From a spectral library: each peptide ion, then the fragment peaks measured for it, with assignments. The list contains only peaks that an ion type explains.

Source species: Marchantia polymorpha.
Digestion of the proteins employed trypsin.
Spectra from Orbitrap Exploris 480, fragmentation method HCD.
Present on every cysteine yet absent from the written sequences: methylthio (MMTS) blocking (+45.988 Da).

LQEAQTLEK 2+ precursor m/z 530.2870
129.1020,21 y1-H2O;
130.0861,11 y1-NH3;
147.1126,27 y1;
173.0921,4 int EA-CO;
183.0763,5 int EA-H2O;
187.1440,4 int TL-CO;
197.1283,8 int TL-H2O;
200.1026,9 int AQ;
201.0870,5 int EA;
212.1034,6 int QT-H2O;
214.1548,5 a2;
215.1389,7 int TL;
225.1230,29 b2-NH3;
230.1128,7 int QT;
242.1497,47 b2;
243.1337,5 int LE;
258.1090,6 int QE;
258.1449,17 y2-H2O;
276.1548,20 y2;
283.1399,6 int AQT-H2O;
301.1496,7 int AQT;
311.1350,10 int QEA-H2O;
326.1705,5 int TLE-H2O;
329.1451,15 int QEA;
344.1817,5 int TLE;
371.1925,7 b3;
389.2388,23 y3;
430.1931,10 int EAQT;
464.7393,42 y8-H2O²⁺;
472.2746,5 y4-H2O;
490.2864,33 y4;
600.3333,4 y5-H2O;
601.3172,8 y5-NH3;
618.3452,12 y5;
689.3821,46 y6;
800.4135,17 y7-H2O;
818.4243,100 y7;
929.4572,39 y8-NH3;
946.4799,14 y8
Assignment confidence: firm

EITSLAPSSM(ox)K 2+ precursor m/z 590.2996
129.1020,5 y1-H2O;
147.1125,5 y1;
161.0918,5 int TS-CO;
171.0761,8 int TS-H2O;
173.1281,4 int SL-CO;
185.0918,2 int PS;
189.0865,7 int TS;
201.1231,4 int SL;
215.1387,100 a2;
225.1229,11 b2-H2O;
230.1495,2 y2-CH4SO;
243.1336,20 b2;
277.1178,2 y2-NH3;
283.1358,4 y5²⁺;
284.1599,13 int ITS-H2O;
294.1476,7 y2;
302.1704,5 int ITS;
317.1810,4 y3-CH4SO;
326.1703,17 b3-H2O;
344.1812,3 b3;
373.2073,4 int TSLA;
381.1797,8 y3;
404.2130,3 y4-CH4SO;
413.2022,13 b4-H2O;
419.1591,5 int PSSM(ox);
431.2121,2 b4;
468.2114,6 y4;
501.2657,46 y5-CH4SO;
526.2861,3 b5-H2O;
547.2535,6 y5-H2O;
565.2638,74 y5;
572.3024,30 y6-CH4SO;
618.2909,4 y6-H2O;
636.3009,43 y6;
685.3868,9 y7-CH4SO;
749.3847,14 y7;
772.4189,14 y8-CH4SO;
836.4167,16 y8;
873.4662,26 y9-CH4SO;
937.4639,25 y9
Assignment confidence: firm

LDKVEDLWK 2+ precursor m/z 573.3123
129.1019,38 y1-H2O;
130.0860,13 y1-NH3;
147.1124,23 y1;
159.0913,9 immonium W;
201.1229,100 a2;
211.1071,11 b2-H2O;
229.1178,17 b2;
284.1599,9 b5-H2O²⁺;
333.1913,6 y2;
340.1864,6 b3-NH3;
439.2528,4 b4-NH3;
459.2557,5 y7²⁺;
516.7707,4 y8²⁺;
585.3220,5 b5;
690.3440,7 y5;
700.3494,6 b6;
789.4114,12 y6;
1032.5345,4 y8
Assignment confidence: firm

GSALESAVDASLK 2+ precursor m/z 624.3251
129.1019,38 y1-H2O;
130.0860,8 y1-NH3;
145.0604,10 b2;
147.1126,17 y1;
157.1330,22 int AL-CO;
159.0761,9 int SA;
173.1282,7 int SL-CO;
185.1283,16 int AL;
198.0869,96 b3-H2O;
201.1228,7 int SL;
215.1385,16 int LE-CO;
216.0975,34 b3;
243.1333,17 int LE;
260.1962,8 y2;
274.1032,7 int DAS;
301.1864,18 a4;
329.1818,9 b4;
347.2283,19 y3;
373.1722,10 int SAVD;
418.2649,28 y4;
533.2922,32 y5;
632.3620,24 y6;
703.3976,32 y7;
790.4306,100 y8;
901.4636,22 y9-H2O;
919.4711,79 y9;
1032.5494,22 y10
Assignment confidence: firm

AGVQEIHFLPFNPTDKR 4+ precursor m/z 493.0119
120.0806,70 immonium F;
129.0656,21 b2;
129.1020,59 int GV-CO;
157.0968,11 int GV;
175.1187,22 y1;
200.1391,7 a3;
217.1330,21 int PF-CO;
228.1341,11 b3;
245.1278,11 int PF;
258.1087,9 int QE;
285.1341,10 int HF;
303.2133,76 y2;
308.6735,40 y5²⁺;
314.1346,5 int PTD;
359.1706,19 int PFN;
365.6957,5 y6²⁺;
398.2181,13 int IHF;
418.2399,13 y3;
479.2441,6 y8-NH3²⁺;
487.7559,16 y8²⁺;
508.2504,7 int QEIH;
519.2889,17 y4;
527.2621,7 int EIHF;
598.3323,12 y5-H2O;
616.3400,100 y5;
668.3414,12 b12-H2O²⁺;
686.3630,9 y11²⁺;
713.3591,17 y6-NH3;
730.3821,37 y6;
860.4278,7 y7-NH3;
862.9466,6 y14-NH3²⁺;
877.4516,12 y7;
882.4467,7 b8;
957.4783,19 y8-NH3;
974.5040,34 y8;
995.5226,9 b9;
1087.5895,8 y9;
1234.6544,5 y10
Assignment confidence: firm